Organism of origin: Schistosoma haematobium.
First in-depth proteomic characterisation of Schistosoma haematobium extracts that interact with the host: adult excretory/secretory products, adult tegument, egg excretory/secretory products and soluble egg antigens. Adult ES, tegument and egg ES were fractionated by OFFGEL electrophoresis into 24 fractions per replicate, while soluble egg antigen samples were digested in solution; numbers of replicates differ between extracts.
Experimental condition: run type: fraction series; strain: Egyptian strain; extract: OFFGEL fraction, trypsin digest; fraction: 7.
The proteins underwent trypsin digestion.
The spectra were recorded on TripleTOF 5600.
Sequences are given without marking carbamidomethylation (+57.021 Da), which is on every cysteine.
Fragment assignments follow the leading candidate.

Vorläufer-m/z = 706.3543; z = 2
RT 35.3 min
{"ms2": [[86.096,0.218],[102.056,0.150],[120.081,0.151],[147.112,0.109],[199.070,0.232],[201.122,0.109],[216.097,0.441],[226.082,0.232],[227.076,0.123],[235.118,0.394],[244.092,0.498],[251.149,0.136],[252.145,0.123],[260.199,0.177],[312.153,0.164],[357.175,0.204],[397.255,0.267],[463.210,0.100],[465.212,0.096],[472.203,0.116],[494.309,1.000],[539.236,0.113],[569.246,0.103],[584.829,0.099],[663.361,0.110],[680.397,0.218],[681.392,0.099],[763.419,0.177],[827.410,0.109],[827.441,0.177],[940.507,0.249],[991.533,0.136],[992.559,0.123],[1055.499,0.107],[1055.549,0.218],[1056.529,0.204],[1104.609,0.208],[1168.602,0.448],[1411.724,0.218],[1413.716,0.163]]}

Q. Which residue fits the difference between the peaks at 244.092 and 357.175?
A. Difference 113.083, in line with leucine or isoleucine (L/I) (residue mass 113.084).

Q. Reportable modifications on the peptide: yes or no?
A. Yes. Reportable: oxidation on M6.

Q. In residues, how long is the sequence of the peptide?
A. Residues: 11.

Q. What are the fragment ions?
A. 147.112 y1 +K, 260.199 y2 +L, 397.255 y3 +H, 494.309 y4 +P, 680.397 y5 +W, 827.410 y6 +M[Oxidation], 940.507 y7 +L, 1055.549 y8 +D, 1168.602 y9 +L, 244.092 b2 +NE, 357.175 b3 +L, 472.203 b4 +D, 663.361 y5-NH3, 763.419 y6-CH4SO, 991.533 y8-CH4SO, 226.082 b2-H2O, 216.097 a2, 235.118 int PH, 251.149 int HL, 86.096 immonium L/I, 102.056 immonium E

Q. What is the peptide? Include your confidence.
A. NELDLM[Oxidation]WPHLK - 0.99

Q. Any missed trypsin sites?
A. The peptide contains none.